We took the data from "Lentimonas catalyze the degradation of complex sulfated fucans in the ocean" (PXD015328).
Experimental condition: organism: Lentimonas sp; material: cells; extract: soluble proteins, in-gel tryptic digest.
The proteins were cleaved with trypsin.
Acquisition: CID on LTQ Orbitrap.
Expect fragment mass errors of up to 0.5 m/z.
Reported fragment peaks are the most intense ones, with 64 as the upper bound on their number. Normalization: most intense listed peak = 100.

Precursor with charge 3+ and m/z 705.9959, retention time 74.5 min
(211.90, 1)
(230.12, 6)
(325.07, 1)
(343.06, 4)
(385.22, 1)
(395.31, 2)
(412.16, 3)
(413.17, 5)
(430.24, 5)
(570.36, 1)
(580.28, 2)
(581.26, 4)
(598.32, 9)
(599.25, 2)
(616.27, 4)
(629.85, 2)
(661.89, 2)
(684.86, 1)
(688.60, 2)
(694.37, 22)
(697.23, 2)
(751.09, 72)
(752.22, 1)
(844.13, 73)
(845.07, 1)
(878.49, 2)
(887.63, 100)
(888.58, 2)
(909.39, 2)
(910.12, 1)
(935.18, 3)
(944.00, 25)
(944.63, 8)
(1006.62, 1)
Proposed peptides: no reliable match
Precursor neutral mass: 2114.966 Da